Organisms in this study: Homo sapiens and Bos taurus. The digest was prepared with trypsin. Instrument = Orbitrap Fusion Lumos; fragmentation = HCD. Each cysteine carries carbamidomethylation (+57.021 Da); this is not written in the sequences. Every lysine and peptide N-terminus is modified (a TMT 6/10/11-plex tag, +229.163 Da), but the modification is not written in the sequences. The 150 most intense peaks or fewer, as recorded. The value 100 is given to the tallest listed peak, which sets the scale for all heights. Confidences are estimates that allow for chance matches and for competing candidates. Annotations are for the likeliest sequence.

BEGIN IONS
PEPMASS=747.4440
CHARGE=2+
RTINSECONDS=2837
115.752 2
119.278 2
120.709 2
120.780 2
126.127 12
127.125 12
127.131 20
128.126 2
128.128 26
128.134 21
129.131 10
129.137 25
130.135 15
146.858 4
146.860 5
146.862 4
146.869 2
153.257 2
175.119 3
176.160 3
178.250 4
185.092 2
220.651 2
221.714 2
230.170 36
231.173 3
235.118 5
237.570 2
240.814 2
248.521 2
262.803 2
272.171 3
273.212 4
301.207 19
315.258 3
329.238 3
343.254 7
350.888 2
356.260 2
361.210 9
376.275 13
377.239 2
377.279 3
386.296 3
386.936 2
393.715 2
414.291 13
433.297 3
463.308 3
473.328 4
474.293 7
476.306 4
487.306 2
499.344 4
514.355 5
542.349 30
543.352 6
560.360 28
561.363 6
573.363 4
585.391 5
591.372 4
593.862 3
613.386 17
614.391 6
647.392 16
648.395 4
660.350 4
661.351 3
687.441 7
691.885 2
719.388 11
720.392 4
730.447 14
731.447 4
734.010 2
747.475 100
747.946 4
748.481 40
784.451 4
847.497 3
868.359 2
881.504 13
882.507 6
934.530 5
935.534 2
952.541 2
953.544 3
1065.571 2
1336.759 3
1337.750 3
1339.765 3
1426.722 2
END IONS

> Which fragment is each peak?
* 376.275 = y1 +K
* 463.308 = y2 +S
* 560.360 = y3 +P
* 647.392 = y4 +S
* 784.451 = y5 +H
* 881.504 = y6 +P
* 952.541 = y7 +A
* 301.207 = b1 +A
* 414.291 = b2 +L
* 542.349 = b3 +Q
* 613.386 = b4 +A
* 847.497 = b6 +PH
* 934.530 = b7 +S
* 273.212 = a1
* 386.296 = a2
* 514.355 = a3
* 585.391 = a4
* 185.092 = int(SP)
* 235.118 = int(PH)
* 230.170 = intact tag
* 126.127 = tag reporter
* 127.125 = tag reporter
* 127.131 = tag reporter
* 128.126 = tag reporter
* 128.128 = tag reporter
* 128.134 = tag reporter
* 129.131 = tag reporter
* 129.137 = tag reporter
* 130.135 = tag reporter
* 231.173 = intact tag M+1
* 377.279 = y1 M+1
* 543.352 = b3 M+1
* 561.363 = y3 M+1
* 614.391 = b4 M+1
* 648.395 = y4 M+1
* 882.507 = y6 M+1
* 935.534 = b7 M+1
* 953.544 = y7 M+1

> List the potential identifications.
ALQAPHSPSK 0.99

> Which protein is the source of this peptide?
Pre-B-cell leukemia transcription factor-interacting protein 1 (PBXIP1, Q96AQ6, Homo sapiens), residues 37 to 46.

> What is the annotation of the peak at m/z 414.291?
You are looking at b2 at m/z 414.291, which corresponds to the first 2 residues (AL), charge 1+.

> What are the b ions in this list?
b1, b2, b3, b4, b6 and b7.

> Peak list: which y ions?
y1, y2, y3, y4, y5, y6 and y7.